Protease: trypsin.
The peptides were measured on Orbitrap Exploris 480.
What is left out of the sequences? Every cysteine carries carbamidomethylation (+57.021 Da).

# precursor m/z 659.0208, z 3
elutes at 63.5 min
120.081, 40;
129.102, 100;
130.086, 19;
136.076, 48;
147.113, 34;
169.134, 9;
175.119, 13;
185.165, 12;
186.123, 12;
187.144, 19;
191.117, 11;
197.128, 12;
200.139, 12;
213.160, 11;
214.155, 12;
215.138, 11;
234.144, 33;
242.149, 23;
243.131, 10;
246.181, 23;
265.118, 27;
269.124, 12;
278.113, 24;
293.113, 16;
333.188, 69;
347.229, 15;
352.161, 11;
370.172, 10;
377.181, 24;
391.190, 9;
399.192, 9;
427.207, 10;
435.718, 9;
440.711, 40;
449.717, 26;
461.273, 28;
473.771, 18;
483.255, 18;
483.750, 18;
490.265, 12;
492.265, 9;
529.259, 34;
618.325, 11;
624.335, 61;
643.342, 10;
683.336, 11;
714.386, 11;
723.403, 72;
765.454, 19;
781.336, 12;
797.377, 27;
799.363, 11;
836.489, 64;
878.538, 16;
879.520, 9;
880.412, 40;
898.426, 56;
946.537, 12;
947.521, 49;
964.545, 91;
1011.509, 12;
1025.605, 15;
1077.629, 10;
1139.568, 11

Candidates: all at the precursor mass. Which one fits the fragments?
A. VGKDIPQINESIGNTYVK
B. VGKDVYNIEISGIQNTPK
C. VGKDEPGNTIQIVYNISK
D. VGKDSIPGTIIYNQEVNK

Candidate C: VGKDEPGNTIQIVYNISK. b and y ion matches: 3 for A, 1 for B, 17 for C and 1 for D.

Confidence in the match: 0.99
Fragment assignments: {"y1 +K": 147.113, "y2 +S": 234.144, "y3 +I": 347.229, "y4 +N": 461.273, "y5 +Y": 624.335, "y6 +V": 723.403, "y7 +I": 836.489, "y8 +Q": 964.545, "y9 +I": 1077.629, "b5": 529.259, "b7 +PG": 683.336, "b8 +N": 797.377, "b8++": 399.192, "b9 +T": 898.426, "b9++": 449.717, "b10 +I": 1011.509, "b11 +Q": 1139.568, "y1-NH3": 130.086, "y8-H2O": 946.537, "y8-NH3": 947.521, "y8-H2O++": 473.771, "b9-H2O": 880.412, "b9-H2O++": 440.711, "a2": 129.102, "internal IV-CO": 185.165, "internal GK": 186.123, "internal TI-CO": 187.144, "internal TI-H2O": 197.128, "internal IV": 213.160, "internal IQ-CO": 214.155, "internal TI": 215.138, "internal IQ": 242.149, "internal PGN": 269.124, "internal YN": 278.113, "internal PGNT": 370.172, "internal VYN": 377.181, "internal PGNTI": 483.255, "internal IVYN": 490.265, "imm. Y": 136.076}